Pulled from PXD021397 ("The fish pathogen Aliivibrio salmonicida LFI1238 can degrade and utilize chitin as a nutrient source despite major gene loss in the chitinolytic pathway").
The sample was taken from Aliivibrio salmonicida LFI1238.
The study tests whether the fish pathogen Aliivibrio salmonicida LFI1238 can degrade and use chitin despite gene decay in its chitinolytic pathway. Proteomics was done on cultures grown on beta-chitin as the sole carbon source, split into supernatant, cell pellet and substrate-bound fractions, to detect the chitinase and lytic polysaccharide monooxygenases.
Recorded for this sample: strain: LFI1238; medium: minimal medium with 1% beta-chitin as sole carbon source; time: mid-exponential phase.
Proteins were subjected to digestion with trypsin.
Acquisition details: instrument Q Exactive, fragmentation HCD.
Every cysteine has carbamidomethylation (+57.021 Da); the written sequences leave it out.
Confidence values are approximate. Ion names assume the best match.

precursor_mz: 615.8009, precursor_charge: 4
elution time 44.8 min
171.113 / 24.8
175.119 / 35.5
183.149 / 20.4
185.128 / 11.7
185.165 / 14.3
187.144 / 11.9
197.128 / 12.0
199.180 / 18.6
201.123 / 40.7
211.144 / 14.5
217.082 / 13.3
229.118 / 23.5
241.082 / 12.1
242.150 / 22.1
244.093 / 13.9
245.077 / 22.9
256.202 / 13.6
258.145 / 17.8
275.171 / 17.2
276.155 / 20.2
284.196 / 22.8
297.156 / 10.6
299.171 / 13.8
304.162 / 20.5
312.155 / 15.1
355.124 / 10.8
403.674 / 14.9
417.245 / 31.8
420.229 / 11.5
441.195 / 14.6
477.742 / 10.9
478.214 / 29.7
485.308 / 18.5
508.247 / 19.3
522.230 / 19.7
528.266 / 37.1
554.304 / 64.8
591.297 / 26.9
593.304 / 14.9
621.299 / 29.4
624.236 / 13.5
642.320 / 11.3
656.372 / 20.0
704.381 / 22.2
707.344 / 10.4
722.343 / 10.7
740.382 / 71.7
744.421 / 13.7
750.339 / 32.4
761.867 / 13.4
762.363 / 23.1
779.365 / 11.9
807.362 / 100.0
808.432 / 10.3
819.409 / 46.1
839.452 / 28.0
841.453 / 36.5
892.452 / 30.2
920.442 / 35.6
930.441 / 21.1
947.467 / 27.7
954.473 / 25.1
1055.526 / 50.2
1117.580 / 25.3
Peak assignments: 807.36 b7; 740.38 y5; 554.30 y4; 1055.53 y8; 201.12 internal VE-CO; 528.27 y8++; 920.44 b8; 175.12 y1; 750.34 b6; 417.25 y3; 892.45 a8; 621.30 b5; 839.45 y6; 954.47 y7; 171.11 internal GL; 229.12 internal VE; 762.36 y12-NH3++; 245.08 internal ED; 242.15 internal LQ; 304.16 y2; 522.23 b4; 593.30 a5; 299.17 internal GLQ; 761.87 y12-H2O++; 217.08 internal TD; 779.37 a7; 420.23 y6++; 642.32 y10++; 477.74 y7++; 722.34 a6
Sequences that fit: {"YRDSVEGLQEDITDVWHLER": "99%"}
Monoisotopic mass: 2459.1717 Da
Explained intensity: 58%
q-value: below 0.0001
Protein match: Transport protein (VSAL_I1004, B6EIP5)
Organism: Aliivibrio salmonicida
Measured neutral mass: 2459.174 Da